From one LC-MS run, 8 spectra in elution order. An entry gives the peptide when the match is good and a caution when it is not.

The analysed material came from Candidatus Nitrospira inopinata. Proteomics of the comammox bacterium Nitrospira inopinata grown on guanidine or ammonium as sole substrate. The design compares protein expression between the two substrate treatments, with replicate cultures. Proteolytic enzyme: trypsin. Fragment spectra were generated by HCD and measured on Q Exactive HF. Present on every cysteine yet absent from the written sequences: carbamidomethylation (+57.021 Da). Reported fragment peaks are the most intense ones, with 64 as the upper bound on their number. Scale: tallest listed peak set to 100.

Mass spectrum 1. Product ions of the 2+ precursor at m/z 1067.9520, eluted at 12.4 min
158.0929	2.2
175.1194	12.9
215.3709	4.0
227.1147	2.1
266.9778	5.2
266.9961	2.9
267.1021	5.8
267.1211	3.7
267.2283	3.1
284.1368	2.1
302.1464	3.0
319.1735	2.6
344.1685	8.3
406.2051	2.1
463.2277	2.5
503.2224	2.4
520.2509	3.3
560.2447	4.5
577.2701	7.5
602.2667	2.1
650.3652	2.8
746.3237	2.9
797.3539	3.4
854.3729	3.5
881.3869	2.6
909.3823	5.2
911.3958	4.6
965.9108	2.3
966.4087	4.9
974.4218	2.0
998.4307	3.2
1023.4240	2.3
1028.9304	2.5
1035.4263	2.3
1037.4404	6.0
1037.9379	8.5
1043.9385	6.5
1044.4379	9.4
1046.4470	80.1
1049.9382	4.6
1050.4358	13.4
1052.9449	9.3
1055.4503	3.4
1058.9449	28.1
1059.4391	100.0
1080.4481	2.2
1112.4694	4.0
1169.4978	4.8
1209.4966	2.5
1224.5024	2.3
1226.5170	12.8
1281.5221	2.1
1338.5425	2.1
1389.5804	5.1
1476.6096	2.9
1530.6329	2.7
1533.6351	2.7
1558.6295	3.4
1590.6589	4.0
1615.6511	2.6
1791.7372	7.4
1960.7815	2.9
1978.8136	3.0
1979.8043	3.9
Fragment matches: y1 +R = 175.1194, y3 +GS = 319.1735, y4 +S = 406.2051, y5 +G = 463.2277, y6 +G = 520.2509, y7 +G = 577.2701, y9 +GY = 797.3539, y10 +G = 854.3729, y11 +G = 911.3958, y12 +S = 998.4307, y13 +G = 1055.4503, y14 +G = 1112.4694, y15 +G = 1169.4978, y16 +G = 1226.5170, y17 +Y = 1389.5804, y18 +S = 1476.6096, y19 +G = 1533.6351, y20 +G = 1590.6589, y23 +GGS = 1791.7372, y24++ +R = 974.4218, b3 +(+43.01)-GSR = 344.1685, b7 = 602.2667, b9 +GS = 746.3237, b10 +Y = 909.3823, b11 +G = 966.4087, b12 +G = 1023.4240, b13 +G = 1080.4481, b15 +GS = 1224.5024, b16 +G = 1281.5221, b17 +G = 1338.5425, b19 +GY = 1558.6295, b20 +G = 1615.6511, b25 = 1960.7815, y1-NH3 = 158.0929, y3-NH3 = 302.1464, y6-NH3 = 503.2224, y7-NH3 = 560.2447, y13-H2O = 1037.4404, y16-NH3 = 1209.4966, y24-NH3++ = 965.9108, a10 = 881.3869, a19 = 1530.6329, p-H2O++ = 1058.9449, p-NH3++ = 1059.4391
Leading candidate: (+43.01)-GSRGGSGGSYGGGGSGGGYGGGSGSR
P(correct): 85%
Theoretical neutral mass: 2133.8808 Da
Intensity explained: 63%
Cleavages seen: 20 of 25
Organism: Homo sapiens
Order not shown by the fragments: G1-S2, G4-S6, G18-Y19, G24-S25

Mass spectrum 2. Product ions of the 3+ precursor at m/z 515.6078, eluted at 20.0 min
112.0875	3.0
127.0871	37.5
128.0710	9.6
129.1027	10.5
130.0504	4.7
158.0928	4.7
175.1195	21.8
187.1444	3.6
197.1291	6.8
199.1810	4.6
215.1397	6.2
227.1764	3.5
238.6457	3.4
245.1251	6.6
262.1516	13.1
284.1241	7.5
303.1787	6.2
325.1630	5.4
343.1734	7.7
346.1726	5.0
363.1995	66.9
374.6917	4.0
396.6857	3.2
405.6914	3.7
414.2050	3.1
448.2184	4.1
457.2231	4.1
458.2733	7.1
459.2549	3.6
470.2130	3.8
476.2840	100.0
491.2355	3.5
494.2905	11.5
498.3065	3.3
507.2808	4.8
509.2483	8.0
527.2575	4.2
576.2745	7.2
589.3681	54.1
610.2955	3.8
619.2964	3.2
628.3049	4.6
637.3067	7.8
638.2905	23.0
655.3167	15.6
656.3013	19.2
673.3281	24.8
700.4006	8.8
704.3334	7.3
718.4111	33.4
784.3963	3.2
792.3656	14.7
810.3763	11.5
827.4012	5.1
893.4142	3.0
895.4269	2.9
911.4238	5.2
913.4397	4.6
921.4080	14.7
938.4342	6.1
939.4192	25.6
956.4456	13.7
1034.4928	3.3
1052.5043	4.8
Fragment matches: y1 +R = 175.1195, y2 +S = 262.1516, y3 +T = 363.1995, y4 +L = 476.2840, y4++ = 238.6457, y5 +I = 589.3681, y6 +E = 718.4111, b3 +EGR = 343.1734, b5 +PS = 527.2575, b6 +E = 656.3013, b7 +K(+43.01) = 827.4012, b7++ = 414.2050, b8 +E = 956.4456, y1-NH3 = 158.0928, y2-NH3 = 245.1251, y3-NH3 = 346.1726, y4-H2O = 458.2733, y4-NH3 = 459.2549, y6-H2O = 700.4006, b3-H2O = 325.1630, b5-H2O = 509.2483, b6-H2O = 638.2905, b7-NH3 = 810.3763, b7-NH3++ = 405.6914, b8-H2O = 938.4342, b8-NH3 = 939.4192, b8-NH3++ = 470.2130, b9-NH3 = 1052.5043, a6 = 628.3049, LT-CO internal = 187.1444, LT-H2O internal = 197.1291, IL-CO internal = 199.1810, LT internal = 215.1397, IL internal = 227.1764, immonium R-NH3 = 112.0875
Leading candidate: EGRPSEK(+43.01)EILTSR
P(correct): 90%
Theoretical neutral mass: 1543.7954 Da
Intensity explained: 68%
Cleavages seen: 9 of 12
Organism: Candidatus Nitrospira
Order not shown by the fragments: E1-R3, P4-S5

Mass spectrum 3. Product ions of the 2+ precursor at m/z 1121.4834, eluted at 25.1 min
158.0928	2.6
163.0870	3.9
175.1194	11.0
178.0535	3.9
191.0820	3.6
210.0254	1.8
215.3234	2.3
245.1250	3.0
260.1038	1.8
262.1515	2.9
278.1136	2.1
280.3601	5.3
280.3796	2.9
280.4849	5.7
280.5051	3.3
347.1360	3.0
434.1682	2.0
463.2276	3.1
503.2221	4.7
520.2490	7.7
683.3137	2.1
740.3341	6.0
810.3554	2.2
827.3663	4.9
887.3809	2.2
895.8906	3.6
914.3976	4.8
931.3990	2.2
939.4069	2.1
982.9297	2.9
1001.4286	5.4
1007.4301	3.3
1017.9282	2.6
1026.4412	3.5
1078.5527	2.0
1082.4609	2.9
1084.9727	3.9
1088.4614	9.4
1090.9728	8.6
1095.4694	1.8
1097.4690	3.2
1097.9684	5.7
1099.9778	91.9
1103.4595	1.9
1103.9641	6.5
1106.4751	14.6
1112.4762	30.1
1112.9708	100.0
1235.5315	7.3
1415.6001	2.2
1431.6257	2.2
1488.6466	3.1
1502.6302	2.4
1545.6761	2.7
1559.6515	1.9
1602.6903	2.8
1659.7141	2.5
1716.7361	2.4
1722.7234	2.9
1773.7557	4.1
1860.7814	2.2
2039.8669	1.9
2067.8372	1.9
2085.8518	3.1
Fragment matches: y1 +R = 175.1194, y2 +S = 262.1515, y5 +GGS = 463.2276, y6 +G = 520.2490, y7 +Y = 683.3137, y8 +G = 740.3341, y9 +S = 827.3663, y10 +S = 914.3976, y11 +S = 1001.4286, y12 +S = 1088.4614, y13 +F = 1235.5315, y21++ = 895.8906, y22++ +S = 939.4069, y23++ +S = 982.9297, y24++ +S = 1026.4412, b1 +(+43.01)-F = 191.0820, b2 +S = 278.1136, b12 = 1007.4301, b16 = 1415.6001, b17 +S = 1502.6302, b18 +G = 1559.6515, b19 +Y = 1722.7234, b24 = 2067.8372, y1-NH3 = 158.0928, y2-NH3 = 245.1250, y6-NH3 = 503.2221, y15-NH3 = 1431.6257, y16-NH3 = 1488.6466, y17-NH3 = 1545.6761, y18-NH3 = 1602.6903, y19-NH3 = 1659.7141, y20-NH3 = 1716.7361, y21-NH3 = 1773.7557, y21-NH3++ = 887.3809, y22-NH3 = 1860.7814, y24-NH3++ = 1017.9282, b2-H2O = 260.1038, b3-H2O = 347.1360, b4-H2O = 434.1682, a1 = 163.0870, p-H2O++ = 1112.4762, p-NH3++ = 1112.9708
Leading candidate: (+43.01)-FSSSGGGGGGGRFSSSSGYGGGSSR
P(correct): 90%
Theoretical neutral mass: 2240.9431 Da
Intensity explained: 61%
Cleavages seen: 15 of 24
Organism: Homo sapiens
Order not shown by the fragments: G5-R12, G21-S23

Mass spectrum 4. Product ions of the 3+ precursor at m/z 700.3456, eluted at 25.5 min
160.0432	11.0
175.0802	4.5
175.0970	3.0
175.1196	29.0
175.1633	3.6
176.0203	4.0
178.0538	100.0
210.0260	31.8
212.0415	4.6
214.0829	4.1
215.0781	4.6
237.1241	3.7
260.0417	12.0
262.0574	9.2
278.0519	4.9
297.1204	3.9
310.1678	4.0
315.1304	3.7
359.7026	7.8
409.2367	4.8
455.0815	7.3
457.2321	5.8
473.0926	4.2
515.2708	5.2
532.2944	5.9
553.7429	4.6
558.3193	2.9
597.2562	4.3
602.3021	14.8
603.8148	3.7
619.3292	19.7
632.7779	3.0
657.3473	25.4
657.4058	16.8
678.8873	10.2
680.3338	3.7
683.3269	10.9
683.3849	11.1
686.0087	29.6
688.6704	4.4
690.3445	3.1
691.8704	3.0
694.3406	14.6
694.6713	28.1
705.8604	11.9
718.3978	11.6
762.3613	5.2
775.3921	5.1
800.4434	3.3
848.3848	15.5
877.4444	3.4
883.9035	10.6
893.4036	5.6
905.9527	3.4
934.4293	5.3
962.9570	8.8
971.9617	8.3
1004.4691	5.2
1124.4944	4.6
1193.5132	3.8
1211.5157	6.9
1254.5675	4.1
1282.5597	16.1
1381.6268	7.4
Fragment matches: y1 +R = 175.1196, y5 = 532.2944, y6 +S = 619.3292, y6++ = 310.1678, y7 +V = 718.3978, y7++ = 359.7026, y8++ +V = 409.2367, y13++ = 603.8148, y15++ +GF = 705.8604, b3 +(+43.01)-GGG = 215.0781, b10 = 893.4036, b13 +SSG = 1124.4944, b14 +S = 1211.5157, b15 +A = 1282.5597, b16 +V = 1381.6268, b22++ = 962.9570, y5-NH3 = 515.2708, y6-NH3 = 602.3021, y8-NH3 = 800.4434, y16-NH3++ = 775.3921, y18-NH3++ = 877.4444, y19-NH3++ = 905.9527, b13-H2O++ = 553.7429, b14-H2O = 1193.5132, b14-H2O++ = 597.2562, b15-H2O++ = 632.7779, a15 = 1254.5675, p-H2O+++ = 694.3406, p-NH3+++ = 694.6713
Leading candidate: (+43.01)-GGGGGGFRGFSSGSAVVSGGSRR
P(correct): 30%

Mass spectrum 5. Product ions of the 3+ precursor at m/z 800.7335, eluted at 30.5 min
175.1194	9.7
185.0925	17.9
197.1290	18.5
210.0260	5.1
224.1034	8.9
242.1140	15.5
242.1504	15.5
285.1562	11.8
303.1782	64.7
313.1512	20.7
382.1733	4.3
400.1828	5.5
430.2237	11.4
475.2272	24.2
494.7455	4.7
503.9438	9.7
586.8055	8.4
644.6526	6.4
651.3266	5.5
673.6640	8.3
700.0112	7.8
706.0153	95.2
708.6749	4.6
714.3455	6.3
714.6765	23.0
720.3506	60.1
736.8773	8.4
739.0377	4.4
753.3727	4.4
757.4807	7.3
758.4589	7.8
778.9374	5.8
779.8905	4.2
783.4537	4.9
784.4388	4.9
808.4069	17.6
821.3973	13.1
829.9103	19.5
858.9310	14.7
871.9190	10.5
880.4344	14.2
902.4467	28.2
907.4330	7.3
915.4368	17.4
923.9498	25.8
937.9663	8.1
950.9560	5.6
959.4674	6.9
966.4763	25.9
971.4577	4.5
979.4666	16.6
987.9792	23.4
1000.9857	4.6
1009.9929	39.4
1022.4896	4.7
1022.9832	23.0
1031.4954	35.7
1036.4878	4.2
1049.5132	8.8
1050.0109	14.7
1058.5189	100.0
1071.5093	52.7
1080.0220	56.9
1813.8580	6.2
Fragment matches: y1 +R = 175.1194, y3 +AG = 303.1782, y5 +GD = 475.2272, y8++ +LRD = 430.2237, y9++ +E = 494.7455, y11++ +AI = 586.8055, y12++ +E = 651.3266, y13++ +K(+43.01) = 736.8773, y15++ +GE = 829.9103, y16++ +T = 880.4344, y17++ +S = 923.9498, y18++ +A = 959.4674, y19++ +G = 987.9792, y20++ +S = 1031.4954, y21++ +P = 1080.0220, y21+++ = 720.3506, y22+++ +V = 753.3727, b3 +AAV = 242.1504, b21++ = 1049.5132, y9-NH3 = 971.4577, y15-NH3++ = 821.3973, y16-NH3++ = 871.9190, y17-NH3++ = 915.4368, y18-NH3++ = 950.9560, y19-NH3++ = 979.4666, y20-H2O++ = 1022.4896, y20-NH3++ = 1022.9832, y21-NH3++ = 1071.5093, PS internal = 185.0925, VP internal = 197.1290, PSG-H2O internal = 224.1034, PSG internal = 242.1140, PSGA internal = 313.1512, PSGAS internal = 400.1828, b21++ 13C = 1050.0109
Leading candidate: AAVPSGASTGEK(+43.01)EAIELRDGDAGR
P(correct): 85%
Theoretical neutral mass: 2399.1677 Da
Intensity explained: 58%
Cleavages seen: 16 of 23
Organism: Candidatus Nitrospira
Order not shown by the fragments: G10-E11, A14-I15, L17-D19, G20-D21, A22-G23

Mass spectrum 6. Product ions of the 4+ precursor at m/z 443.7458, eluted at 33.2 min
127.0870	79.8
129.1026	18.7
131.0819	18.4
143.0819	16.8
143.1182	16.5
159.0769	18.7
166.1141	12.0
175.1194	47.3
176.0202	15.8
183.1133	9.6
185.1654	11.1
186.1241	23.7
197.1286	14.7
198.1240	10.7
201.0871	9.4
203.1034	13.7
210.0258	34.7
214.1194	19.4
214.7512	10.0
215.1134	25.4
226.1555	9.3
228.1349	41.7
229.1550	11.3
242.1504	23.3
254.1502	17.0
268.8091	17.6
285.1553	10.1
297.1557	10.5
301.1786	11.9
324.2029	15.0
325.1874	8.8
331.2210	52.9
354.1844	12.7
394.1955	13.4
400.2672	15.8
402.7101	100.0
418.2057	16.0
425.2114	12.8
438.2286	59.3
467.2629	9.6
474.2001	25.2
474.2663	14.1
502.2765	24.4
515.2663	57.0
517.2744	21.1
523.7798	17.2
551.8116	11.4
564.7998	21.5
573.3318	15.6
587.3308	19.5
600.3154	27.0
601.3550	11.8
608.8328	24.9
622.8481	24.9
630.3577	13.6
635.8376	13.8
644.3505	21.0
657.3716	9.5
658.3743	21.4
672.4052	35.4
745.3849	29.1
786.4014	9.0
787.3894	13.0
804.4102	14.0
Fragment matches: y1 +R = 175.1194, y2 +R = 331.2210, y2++ = 166.1141, y6++ = 354.1844, y7 +P = 804.4102, y7++ = 402.7101, y7+++ = 268.8091, y8++ +A = 438.2286, y9++ +K(+43.01) = 523.7798, y11++ +AV = 608.8328, y12++ +A = 644.3505, b2 +GT = 159.0769, y3-NH3++ = 215.1134, y7-H2O = 786.4014, y7-NH3 = 787.3894, y7-NH3++ = 394.1955, y9-NH3++ = 515.2663, y10-NH3++ = 564.7998, y11-NH3++ = 600.3154, y12-NH3++ = 635.8376, b3-H2O = 254.1502, b5-H2O = 467.2629, a2 = 131.0819, AA internal = 143.0819, NV-CO internal = 186.1241, NV internal = 214.1194, LN internal = 228.1349, VAA internal = 242.1504, NVA internal = 285.1553, PGFGD internal = 474.2001
Leading candidate: GTLNVAAVK(+43.01)APGFGDRR
P(correct): 45%
Alternatives: (+43.01)-GTLNVAAVKAPGFGDRR [25%]
Too few site-determining ions to place the modification firmly.

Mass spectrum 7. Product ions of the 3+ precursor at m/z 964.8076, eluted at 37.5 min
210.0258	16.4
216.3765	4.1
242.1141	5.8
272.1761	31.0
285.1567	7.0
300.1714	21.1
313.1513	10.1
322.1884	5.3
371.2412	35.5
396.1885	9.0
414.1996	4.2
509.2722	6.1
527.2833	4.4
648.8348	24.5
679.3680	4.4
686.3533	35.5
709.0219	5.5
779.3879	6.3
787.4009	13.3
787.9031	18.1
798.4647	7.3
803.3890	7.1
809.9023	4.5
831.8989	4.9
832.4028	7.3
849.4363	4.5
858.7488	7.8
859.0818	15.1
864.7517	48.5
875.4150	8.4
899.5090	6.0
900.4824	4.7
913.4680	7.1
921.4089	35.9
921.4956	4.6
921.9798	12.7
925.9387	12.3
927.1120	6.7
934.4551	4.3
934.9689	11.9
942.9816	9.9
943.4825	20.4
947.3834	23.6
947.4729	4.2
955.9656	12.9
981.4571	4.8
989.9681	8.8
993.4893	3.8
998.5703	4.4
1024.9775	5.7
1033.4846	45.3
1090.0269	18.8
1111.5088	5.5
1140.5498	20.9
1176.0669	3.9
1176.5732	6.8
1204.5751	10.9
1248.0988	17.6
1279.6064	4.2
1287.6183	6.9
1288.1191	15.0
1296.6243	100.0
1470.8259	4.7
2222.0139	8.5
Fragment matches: y3 +VPR = 371.2412, y8 = 993.4893, y10++ +FR = 648.8348, y13++ +HGD = 803.3890, y14++ +G = 831.8989, y15++ +S = 875.4150, y16++ +T = 925.9387, y17++ +Q = 989.9681, y18++ +S = 1033.4846, y19++ +I = 1090.0269, y20++ +T = 1140.5498, y21++ +A = 1176.0669, y22++ +G = 1204.5751, y23++ +S = 1248.0988, y23+++ = 832.4028, y24++ +P = 1296.6243, y24+++ = 864.7517, b2 +IW = 300.1714, y17-NH3++ = 981.4571, y18-NH3++ = 1024.9775, y24-H2O++ = 1287.6183, y24-NH3++ = 1288.1191, PSG internal = 242.1141, PSGA internal = 313.1513, PSGAT internal = 414.1996, PSGATI internal = 527.2833, y21++ 13C = 1176.5732
Leading candidate: IWPSGATISQTSGHGDFRSPWHDVPR as its M+1 isotope
P(correct): 99%
Theoretical neutral mass: 2890.3899 Da
Intensity explained: 54%
Cleavages seen: 15 of 25
Organism: Candidatus Nitrospira
Order not shown by the fragments: I1-W2, H14-D16, F17-R18, S19-D23, V24-R26

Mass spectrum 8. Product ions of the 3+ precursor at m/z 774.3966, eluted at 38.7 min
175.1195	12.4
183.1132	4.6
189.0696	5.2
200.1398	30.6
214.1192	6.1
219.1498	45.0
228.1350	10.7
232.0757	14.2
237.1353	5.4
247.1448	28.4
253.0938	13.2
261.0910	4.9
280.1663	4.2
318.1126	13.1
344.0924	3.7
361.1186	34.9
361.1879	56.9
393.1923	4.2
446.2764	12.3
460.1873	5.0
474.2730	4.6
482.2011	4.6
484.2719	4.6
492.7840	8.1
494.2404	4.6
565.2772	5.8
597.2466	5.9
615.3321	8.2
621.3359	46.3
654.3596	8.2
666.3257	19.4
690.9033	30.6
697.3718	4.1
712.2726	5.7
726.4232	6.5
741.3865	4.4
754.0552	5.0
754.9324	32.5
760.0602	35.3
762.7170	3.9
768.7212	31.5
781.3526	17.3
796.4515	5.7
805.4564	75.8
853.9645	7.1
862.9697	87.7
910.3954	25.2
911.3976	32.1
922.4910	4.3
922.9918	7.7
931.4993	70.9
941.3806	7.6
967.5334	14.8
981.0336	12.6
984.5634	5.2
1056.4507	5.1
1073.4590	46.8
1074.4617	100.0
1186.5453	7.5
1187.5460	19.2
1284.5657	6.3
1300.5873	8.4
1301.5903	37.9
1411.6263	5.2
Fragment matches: y1 +R = 175.1195, y4 +TLG = 446.2764, y9 = 984.5634, y9++ = 492.7840, y13++ = 690.9033, y14++ +A = 726.4232, y15++ +G = 754.9324, y16++ +T = 805.4564, y17++ +D = 862.9697, y18++ +H = 931.4993, y19++ +V = 981.0336, y19+++ = 654.3596, y20+++ +E = 697.3718, b2 +(+43.01)-GM = 232.0757, b3 +E = 361.1186, b4 +V = 460.1873, b5 +H = 597.2466, b6 +D = 712.2726, b9 +TGA = 941.3806, y9-NH3 = 967.5334, y9-NH3++ = 484.2719, y16-H2O++ = 796.4515, y17-H2O++ = 853.9645, y18-H2O++ = 922.4910, y18-NH3++ = 922.9918, p-NH3+++ = 768.7212, VH internal = 237.1353, HD internal = 253.0938, ME internal = 261.0910
Leading candidate: (+43.01)-GMEVHDTGAPISVPVGRETLGR
P(correct): 80%